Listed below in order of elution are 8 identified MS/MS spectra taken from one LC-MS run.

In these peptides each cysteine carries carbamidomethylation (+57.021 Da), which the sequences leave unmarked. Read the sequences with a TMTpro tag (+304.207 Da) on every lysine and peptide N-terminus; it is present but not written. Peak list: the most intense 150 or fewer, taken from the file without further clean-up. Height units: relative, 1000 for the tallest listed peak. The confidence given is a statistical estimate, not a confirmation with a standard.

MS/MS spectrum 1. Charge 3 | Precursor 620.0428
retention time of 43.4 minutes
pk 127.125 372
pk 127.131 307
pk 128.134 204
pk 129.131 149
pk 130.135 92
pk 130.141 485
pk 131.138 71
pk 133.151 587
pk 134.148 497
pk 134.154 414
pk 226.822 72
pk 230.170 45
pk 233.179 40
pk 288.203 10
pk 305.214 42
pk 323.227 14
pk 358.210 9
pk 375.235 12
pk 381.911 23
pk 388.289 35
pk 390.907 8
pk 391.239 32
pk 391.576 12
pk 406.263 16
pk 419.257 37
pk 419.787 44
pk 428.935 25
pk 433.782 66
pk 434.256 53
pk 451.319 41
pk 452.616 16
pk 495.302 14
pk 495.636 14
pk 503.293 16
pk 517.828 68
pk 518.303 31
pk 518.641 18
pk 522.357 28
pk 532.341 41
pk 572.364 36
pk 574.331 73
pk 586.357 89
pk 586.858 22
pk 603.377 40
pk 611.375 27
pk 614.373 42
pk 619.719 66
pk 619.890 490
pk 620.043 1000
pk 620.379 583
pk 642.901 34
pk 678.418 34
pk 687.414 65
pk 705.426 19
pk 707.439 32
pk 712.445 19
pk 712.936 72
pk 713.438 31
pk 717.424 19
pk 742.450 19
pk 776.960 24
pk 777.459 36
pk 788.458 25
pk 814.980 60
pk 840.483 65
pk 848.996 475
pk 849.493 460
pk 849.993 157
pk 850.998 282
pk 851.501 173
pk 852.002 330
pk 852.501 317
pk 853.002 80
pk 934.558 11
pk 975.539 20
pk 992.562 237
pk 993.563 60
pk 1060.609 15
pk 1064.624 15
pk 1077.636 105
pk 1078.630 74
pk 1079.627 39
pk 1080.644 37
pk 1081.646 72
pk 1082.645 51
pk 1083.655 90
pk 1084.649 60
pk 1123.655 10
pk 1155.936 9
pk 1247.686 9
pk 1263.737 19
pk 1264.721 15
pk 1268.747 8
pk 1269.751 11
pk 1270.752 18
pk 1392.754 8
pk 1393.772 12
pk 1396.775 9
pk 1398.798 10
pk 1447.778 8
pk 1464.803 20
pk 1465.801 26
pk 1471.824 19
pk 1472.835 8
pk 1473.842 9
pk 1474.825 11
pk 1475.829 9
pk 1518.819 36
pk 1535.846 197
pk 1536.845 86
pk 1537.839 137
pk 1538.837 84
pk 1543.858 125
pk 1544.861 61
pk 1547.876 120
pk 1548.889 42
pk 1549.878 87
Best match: EKPAHLAQSIR 99%
Monoisotopic mass: 1857.1082 Da | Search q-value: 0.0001 | Neutral mass: 1857.107 Da
Ion assignments:
620.043: precursor^3
133.151: reporter ion
620.379: precursor^3 isotope
134.148: reporter ion
130.141: reporter ion
134.154: reporter ion
127.125: reporter ion
127.131: reporter ion
992.562: y9
128.134: reporter ion
129.131: reporter ion
130.135: reporter ion
586.357: b5^2
574.331: y5
712.936: y10^2
131.138: reporter ion
517.828: b4^2
433.782: b2^2
687.414: y6
993.563: y9 isotope
434.256: b1
305.214: cleaved tag
614.373: precursor-NH3^3
777.459: b9-H2O^2 isotope
642.901: b6^2
678.418: b7^2
713.438: y10^2 isotope
776.960: b9-H2O^2
586.858: b5^2 isotope
975.539: y9-NH3
742.450: b8^2
406.263: a1
503.293: y4
375.235: y3
288.203: y2
358.210: y3-NH3

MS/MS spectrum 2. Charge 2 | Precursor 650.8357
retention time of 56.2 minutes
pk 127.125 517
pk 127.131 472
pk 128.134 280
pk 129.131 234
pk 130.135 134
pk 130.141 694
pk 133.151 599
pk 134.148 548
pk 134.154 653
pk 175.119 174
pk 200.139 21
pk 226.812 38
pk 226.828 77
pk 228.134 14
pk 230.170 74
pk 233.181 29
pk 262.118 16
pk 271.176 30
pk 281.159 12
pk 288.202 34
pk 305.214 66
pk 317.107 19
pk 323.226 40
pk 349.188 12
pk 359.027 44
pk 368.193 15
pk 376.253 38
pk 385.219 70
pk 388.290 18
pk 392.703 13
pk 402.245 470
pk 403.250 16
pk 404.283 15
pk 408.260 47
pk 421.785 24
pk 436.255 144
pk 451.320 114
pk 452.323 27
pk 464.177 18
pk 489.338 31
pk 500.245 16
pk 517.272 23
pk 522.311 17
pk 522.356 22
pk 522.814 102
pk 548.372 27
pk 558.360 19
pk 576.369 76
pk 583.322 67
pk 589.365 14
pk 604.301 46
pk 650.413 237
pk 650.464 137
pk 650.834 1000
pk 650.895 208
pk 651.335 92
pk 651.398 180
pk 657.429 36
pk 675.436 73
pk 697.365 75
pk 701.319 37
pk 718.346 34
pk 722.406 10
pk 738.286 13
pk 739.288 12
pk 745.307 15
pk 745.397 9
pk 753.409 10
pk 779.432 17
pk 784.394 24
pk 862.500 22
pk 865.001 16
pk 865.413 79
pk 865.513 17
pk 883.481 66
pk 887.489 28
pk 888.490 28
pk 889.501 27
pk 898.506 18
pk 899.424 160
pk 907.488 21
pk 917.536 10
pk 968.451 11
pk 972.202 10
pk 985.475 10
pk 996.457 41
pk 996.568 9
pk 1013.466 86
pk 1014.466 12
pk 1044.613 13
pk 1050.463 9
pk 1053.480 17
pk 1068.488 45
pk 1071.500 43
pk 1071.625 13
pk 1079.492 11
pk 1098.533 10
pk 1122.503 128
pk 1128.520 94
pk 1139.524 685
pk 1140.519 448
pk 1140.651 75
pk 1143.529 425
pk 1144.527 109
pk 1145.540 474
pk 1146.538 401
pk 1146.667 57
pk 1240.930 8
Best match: MFNSDNLR 99%
Monoisotopic mass: 1299.6566 Da | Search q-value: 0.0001 | Neutral mass: 1299.657 Da
Ion assignments:
650.834: precursor^2
130.141: reporter ion
134.154: reporter ion
133.151: reporter ion
134.148: reporter ion
127.125: reporter ion
127.131: reporter ion
402.245: y3
128.134: reporter ion
129.131: reporter ion
175.119: y1
899.424: b5
436.255: b1
130.135: reporter ion
651.335: precursor^2 isotope
1013.466: b6
865.413: y7
697.365: b3
385.219: y3-NH3
583.322: b2
305.214: cleaved tag
408.260: a1
604.301: y5
701.319: y6-NH3
718.346: y6
288.202: y2
271.176: y2-NH3
784.394: b4
517.272: y4
317.107: internal-NSD
464.177: internal-FNSD
500.245: y4-NH3
403.250: y3 isotope
1014.466: b6 isotope
985.475: a6

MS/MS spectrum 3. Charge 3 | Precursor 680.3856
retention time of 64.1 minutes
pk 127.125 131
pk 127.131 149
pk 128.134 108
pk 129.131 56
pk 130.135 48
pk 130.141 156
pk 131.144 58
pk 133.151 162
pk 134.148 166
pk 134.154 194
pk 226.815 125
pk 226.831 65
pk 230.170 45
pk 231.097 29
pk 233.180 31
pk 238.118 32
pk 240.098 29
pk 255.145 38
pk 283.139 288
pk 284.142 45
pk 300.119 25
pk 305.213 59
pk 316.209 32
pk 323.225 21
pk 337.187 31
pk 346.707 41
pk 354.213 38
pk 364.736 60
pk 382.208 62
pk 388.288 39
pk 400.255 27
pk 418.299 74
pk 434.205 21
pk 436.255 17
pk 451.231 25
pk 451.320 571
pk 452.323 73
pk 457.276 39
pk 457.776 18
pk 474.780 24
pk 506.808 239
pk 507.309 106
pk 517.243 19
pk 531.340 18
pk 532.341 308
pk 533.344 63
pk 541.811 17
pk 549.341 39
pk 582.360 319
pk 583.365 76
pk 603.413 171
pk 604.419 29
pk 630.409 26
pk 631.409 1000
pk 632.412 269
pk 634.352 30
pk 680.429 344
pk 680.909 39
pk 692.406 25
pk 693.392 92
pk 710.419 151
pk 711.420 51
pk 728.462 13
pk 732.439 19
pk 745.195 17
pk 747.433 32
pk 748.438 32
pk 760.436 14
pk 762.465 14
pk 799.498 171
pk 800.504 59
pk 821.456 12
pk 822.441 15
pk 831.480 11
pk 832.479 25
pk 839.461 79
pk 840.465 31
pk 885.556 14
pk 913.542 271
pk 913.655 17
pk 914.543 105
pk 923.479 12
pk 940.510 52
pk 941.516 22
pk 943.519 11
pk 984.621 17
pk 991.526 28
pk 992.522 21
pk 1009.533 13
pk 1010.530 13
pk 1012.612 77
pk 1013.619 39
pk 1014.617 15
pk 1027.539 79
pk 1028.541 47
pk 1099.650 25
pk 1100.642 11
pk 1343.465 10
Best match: LNVPANVSTEQMK 99%
Monoisotopic mass: 2038.1378 Da | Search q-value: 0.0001 | Neutral mass: 2038.135 Da
Ion assignments:
631.409: b3
451.320: y1
582.360: y2
532.341: b2
283.139: internal-PAN
913.542: b6
632.412: b3 isotope
134.154: reporter ion
799.498: b5
603.413: a3
134.148: reporter ion
133.151: reporter ion
130.141: reporter ion
710.419: y3
127.131: reporter ion
127.125: reporter ion
128.134: reporter ion
914.543: b6 isotope
693.392: y3-NH3
839.461: y4
1027.539: y6
1012.612: b7
583.365: y2 isotope
418.299: b1
452.323: y1 isotope
533.344: b2 isotope
382.208: internal-NVPA
800.504: b5 isotope
305.213: cleaved tag
131.144: reporter ion
129.131: reporter ion
940.510: y5
711.420: y3 isotope
130.135: reporter ion
1028.541: y6 isotope
284.142: internal-PAN isotope
1013.619: b7 isotope
840.465: y4 isotope
231.097: internal-TE
604.419: a3 isotope
1099.650: b8
692.406: y3-H2O
941.516: y5 isotope
984.621: a7
1014.617: b7 2nd isotope
822.441: y4-NH3
1010.530: y6-H2O isotope
728.462: b4
1009.533: y6-H2O
821.456: y4-H2O
923.479: y5-NH3

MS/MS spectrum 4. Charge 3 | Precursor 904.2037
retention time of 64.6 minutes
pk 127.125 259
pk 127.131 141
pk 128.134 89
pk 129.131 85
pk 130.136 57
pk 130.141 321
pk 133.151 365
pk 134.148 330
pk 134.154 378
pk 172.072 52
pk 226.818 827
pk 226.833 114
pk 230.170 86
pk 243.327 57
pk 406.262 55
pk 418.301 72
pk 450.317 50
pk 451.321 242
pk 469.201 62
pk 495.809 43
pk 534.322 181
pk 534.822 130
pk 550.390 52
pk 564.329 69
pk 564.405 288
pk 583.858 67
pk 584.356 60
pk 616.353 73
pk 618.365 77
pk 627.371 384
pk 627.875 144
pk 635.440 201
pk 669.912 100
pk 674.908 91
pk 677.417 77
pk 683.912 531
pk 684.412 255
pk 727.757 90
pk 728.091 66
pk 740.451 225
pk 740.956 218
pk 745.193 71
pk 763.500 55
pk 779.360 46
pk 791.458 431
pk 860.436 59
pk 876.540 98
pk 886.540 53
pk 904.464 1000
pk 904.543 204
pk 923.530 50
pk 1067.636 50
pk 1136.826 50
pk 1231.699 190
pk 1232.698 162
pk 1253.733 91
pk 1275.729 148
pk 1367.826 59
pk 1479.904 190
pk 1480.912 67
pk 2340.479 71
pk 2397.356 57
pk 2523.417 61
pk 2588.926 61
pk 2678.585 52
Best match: SKQDVSLLPENQQALK 99%
Monoisotopic mass: 2709.5847 Da | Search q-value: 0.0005 | Neutral mass: 2709.589 Da
Ion assignments:
683.912: b7^2
627.371: b6^2
134.154: reporter ion
133.151: reporter ion
134.148: reporter ion
130.141: reporter ion
564.405: y2
127.125: reporter ion
684.412: b7^2 isotope
451.321: y1
740.451: b8^2
740.956: b8^2 isotope
635.440: y3
1479.904: b8
1231.699: y8
534.322: b4^2
1232.698: y8 isotope
627.875: b6^2 isotope
127.131: reporter ion
534.822: b4^2 isotope
674.908: b7-H2O^2
1253.733: b6
128.134: reporter ion
129.131: reporter ion
618.365: b6-H2O^2
616.353: y8^2
1480.912: b8 isotope
583.858: b5^2
469.201: internal-PENQ
584.356: b5^2 isotope
130.136: reporter ion
763.500: y4
1067.636: b4

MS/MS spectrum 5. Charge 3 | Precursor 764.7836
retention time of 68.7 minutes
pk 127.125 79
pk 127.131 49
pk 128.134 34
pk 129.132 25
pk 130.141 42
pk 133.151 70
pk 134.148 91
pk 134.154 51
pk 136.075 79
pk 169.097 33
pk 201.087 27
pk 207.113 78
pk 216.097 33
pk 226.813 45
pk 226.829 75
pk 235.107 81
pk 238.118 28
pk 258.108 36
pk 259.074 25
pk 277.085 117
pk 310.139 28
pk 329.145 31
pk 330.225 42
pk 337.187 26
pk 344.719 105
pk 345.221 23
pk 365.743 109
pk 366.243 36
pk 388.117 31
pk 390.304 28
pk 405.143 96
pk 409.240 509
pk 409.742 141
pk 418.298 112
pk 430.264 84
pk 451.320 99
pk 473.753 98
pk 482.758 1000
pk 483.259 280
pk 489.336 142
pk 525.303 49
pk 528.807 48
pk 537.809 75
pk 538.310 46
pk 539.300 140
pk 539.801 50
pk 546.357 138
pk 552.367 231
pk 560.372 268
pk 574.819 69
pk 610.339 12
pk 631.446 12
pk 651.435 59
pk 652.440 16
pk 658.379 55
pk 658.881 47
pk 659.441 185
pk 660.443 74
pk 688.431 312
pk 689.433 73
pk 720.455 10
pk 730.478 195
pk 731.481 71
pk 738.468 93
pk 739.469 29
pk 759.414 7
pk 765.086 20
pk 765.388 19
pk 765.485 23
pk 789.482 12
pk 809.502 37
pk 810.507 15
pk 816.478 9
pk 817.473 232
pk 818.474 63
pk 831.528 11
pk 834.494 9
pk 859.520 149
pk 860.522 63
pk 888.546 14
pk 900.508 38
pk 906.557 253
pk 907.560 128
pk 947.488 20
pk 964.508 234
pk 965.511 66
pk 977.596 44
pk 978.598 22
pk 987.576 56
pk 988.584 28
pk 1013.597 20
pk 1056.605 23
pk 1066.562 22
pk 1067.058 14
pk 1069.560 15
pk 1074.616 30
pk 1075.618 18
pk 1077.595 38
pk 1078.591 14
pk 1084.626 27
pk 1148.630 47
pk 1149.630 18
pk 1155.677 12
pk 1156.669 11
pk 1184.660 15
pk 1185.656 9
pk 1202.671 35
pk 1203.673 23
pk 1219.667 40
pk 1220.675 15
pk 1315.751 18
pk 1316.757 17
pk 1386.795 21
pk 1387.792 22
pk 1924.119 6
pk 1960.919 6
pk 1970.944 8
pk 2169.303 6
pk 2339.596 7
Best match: IQIAEQSQLAPASVTK 99%
Monoisotopic mass: 2291.3346 Da | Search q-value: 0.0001 | Neutral mass: 2291.329 Da
Ion assignments:
906.557: y6
552.367: y2
730.478: b4
659.441: b3
859.520: b5
546.357: b2
907.560: y6 isotope
418.298: b1
451.320: y1
738.468: y4
134.148: reporter ion
127.125: reporter ion
660.443: b3 isotope
731.481: b4 isotope
133.151: reporter ion
860.522: b5 isotope
651.435: y3
987.576: b6
134.154: reporter ion
127.131: reporter ion
977.596: y7
130.141: reporter ion
809.502: y5
1202.671: b8
128.134: reporter ion
329.145: internal-AEQ
1074.616: b7
739.469: y4 isotope
390.304: a1
988.584: b6 isotope
129.132: reporter ion
1203.673: b8 isotope
1056.605: b7-H2O
978.598: y7 isotope
1387.792: b10 isotope
1386.795: b10
1075.618: b7 isotope
1315.751: b9
1316.757: b9 isotope
652.440: y3 isotope
1184.660: b8-H2O
810.507: y5 isotope
888.546: y6-H2O
631.446: a3
831.528: a5
720.455: y4-H2O
1185.656: b8-H2O isotope
Likely interfering peptide: LAAQEM(ox)LAAYAG/2 at m/z 764.90, with y3 310.139, b2 489.336, b3 560.372, b4 688.431, b5 817.473, b6 964.508, b7 1077.595, b8 1148.630, b9 1219.667

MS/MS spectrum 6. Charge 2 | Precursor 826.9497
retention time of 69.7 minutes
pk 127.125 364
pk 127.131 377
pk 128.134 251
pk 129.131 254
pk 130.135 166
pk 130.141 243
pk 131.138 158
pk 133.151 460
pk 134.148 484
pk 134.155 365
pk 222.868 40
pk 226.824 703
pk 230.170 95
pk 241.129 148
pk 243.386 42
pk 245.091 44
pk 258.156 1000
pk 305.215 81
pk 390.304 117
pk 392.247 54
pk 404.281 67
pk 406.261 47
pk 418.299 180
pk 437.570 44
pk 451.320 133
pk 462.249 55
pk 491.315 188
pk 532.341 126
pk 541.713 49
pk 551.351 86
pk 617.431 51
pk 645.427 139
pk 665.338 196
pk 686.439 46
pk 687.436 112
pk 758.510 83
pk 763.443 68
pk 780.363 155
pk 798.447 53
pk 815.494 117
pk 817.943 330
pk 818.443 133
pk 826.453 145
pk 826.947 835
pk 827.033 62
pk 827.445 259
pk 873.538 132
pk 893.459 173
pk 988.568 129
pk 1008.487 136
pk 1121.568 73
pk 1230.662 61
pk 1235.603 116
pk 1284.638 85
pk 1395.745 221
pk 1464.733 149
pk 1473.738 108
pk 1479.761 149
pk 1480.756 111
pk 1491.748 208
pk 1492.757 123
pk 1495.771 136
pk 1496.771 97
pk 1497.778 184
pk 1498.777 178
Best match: INLLDDNQFTR 99%
Monoisotopic mass: 1651.8854 Da | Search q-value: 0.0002 | Neutral mass: 1651.885 Da
Ion assignments:
258.156: y2-H2O
826.947: precursor^2
134.148: reporter ion
133.151: reporter ion
127.131: reporter ion
134.155: reporter ion
127.125: reporter ion
817.943: precursor-H2O^2
827.445: precursor^2 isotope
129.131: reporter ion
128.134: reporter ion
130.141: reporter ion
665.338: y5
418.299: b1
130.135: reporter ion
131.138: reporter ion
780.363: y6
645.427: b3
818.443: precursor-H2O^2 isotope
873.538: b5
988.568: b6
532.341: b2
390.304: a1
1235.603: y10
758.510: b4
305.215: cleaved tag
1121.568: y9
1230.662: b8
617.431: a3
Likely interfering peptide: SVPVQHPM(ox)YIDGQFVTWR/3 at m/z 827.43, with y3 462.249, b2 491.315, b4 687.436, b5 815.494, y7 893.459, y8 1008.487, y10 1284.638

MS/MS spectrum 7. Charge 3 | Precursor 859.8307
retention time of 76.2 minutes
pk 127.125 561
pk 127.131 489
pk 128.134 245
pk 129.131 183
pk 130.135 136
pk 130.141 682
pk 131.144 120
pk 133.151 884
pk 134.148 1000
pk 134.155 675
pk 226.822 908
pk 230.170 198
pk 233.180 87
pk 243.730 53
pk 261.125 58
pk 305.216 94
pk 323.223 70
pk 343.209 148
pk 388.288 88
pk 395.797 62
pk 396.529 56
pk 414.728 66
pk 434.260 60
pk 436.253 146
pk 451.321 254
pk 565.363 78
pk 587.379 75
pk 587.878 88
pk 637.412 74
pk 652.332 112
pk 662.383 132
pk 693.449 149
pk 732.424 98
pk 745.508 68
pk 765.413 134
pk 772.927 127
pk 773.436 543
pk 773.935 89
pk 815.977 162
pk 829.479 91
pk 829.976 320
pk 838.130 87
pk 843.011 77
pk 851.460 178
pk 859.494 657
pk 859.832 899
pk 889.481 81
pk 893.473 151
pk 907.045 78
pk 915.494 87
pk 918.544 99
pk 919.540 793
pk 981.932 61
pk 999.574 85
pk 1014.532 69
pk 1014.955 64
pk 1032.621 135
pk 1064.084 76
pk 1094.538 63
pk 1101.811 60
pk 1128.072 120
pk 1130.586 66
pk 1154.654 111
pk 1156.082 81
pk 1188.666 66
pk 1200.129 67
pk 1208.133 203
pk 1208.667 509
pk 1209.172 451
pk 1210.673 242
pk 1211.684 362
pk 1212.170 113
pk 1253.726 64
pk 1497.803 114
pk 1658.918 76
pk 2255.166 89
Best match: MSELQYGKIPELEK 99%
Monoisotopic mass: 2576.4705 Da | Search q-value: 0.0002 | Neutral mass: 2576.470 Da
Ion assignments:
134.148: reporter ion
859.832: precursor^3
133.151: reporter ion
919.540: y5
130.141: reporter ion
134.155: reporter ion
127.125: reporter ion
773.436: b8^2
127.131: reporter ion
829.976: b9^2
451.321: y1
128.134: reporter ion
129.131: reporter ion
893.473: b5
693.449: y3
436.253: b1
130.135: reporter ion
1032.621: y6
765.413: b4
131.144: reporter ion
652.332: b3
305.216: cleaved tag
773.935: b8^2 isotope
999.574: b12^2
907.045: y10^2
843.011: y9^2
1064.084: b13^2
1658.918: b9

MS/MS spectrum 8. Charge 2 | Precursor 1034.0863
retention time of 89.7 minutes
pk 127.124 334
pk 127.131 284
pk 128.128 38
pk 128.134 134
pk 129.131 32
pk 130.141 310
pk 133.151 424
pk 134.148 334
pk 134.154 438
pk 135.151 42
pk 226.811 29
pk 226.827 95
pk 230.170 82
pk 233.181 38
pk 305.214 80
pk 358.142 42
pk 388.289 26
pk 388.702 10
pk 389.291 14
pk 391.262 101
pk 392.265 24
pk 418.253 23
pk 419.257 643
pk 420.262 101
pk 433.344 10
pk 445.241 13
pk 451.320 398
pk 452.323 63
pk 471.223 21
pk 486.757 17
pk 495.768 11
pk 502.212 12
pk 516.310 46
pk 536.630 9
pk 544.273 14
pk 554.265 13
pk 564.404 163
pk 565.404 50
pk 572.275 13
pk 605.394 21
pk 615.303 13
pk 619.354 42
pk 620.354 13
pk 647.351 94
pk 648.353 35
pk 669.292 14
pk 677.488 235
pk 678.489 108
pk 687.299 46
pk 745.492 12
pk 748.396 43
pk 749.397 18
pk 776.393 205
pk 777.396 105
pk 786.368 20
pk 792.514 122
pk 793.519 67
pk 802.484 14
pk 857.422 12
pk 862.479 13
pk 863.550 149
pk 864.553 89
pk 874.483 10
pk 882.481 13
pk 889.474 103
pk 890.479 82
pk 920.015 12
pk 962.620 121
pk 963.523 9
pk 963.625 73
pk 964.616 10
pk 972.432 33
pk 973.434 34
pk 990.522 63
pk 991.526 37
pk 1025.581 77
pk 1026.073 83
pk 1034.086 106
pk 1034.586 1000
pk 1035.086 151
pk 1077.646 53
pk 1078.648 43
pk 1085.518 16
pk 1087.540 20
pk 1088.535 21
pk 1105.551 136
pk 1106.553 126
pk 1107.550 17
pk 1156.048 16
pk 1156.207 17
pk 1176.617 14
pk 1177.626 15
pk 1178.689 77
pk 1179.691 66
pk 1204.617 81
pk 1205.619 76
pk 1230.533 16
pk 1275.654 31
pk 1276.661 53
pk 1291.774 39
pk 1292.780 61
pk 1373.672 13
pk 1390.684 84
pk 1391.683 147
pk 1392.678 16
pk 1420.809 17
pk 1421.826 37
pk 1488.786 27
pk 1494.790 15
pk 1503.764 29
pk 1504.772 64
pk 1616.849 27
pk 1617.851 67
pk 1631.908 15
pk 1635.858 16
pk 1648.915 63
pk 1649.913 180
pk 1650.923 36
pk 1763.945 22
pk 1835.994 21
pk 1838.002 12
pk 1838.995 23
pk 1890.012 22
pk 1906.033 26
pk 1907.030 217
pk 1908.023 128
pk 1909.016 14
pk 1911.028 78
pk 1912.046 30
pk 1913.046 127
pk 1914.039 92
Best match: NPMELTDVADLLK 99%
Monoisotopic mass: 2066.1579 Da | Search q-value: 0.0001 | Neutral mass: 2066.158 Da
Ion assignments:
419.257: b1
134.154: reporter ion
133.151: reporter ion
451.320: y1
134.148: reporter ion
127.124: reporter ion
130.141: reporter ion
127.131: reporter ion
677.488: y3
776.393: b4
564.404: y2
863.550: y5
1105.551: b7
128.134: reporter ion
1106.553: b7 isotope
792.514: y4
962.620: y6
678.489: y3 isotope
1034.086: precursor^2
777.396: b4 isotope
889.474: b5
391.262: a1
420.262: b1 isotope
647.351: b3
864.553: y5 isotope
1390.684: b10
890.479: b5 isotope
1204.617: b8
305.214: cleaved tag
1025.581: precursor-NH3^2
1178.689: y8
1205.619: b8 isotope
963.625: y6 isotope
793.519: y4 isotope
1179.691: y8 isotope
452.323: y1 isotope
990.522: b6
1648.915: y12
1292.780: y9 isotope
1077.646: y7
565.404: y2 isotope
516.310: b2
687.299: internal-PMELTD
748.396: a4
1078.648: y7 isotope
619.354: a3
135.151: reporter ion
358.142: internal-PME
1291.774: y9
128.128: reporter ion
991.526: b6 isotope
648.353: b3 isotope
129.131: reporter ion
1275.654: b9
1503.764: b11
1616.849: b12
392.265: a1 isotope
1088.535: b7-H2O isotope
1087.540: b7-H2O
749.397: a4 isotope
1420.809: y10
1107.550: b7 2nd isotope
1177.626: a8 isotope
1176.617: a8
572.275: internal-PMELT
620.354: a3 isotope

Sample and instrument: The digest was prepared with trypsin. The peptides were measured on Orbitrap Fusion Lumos.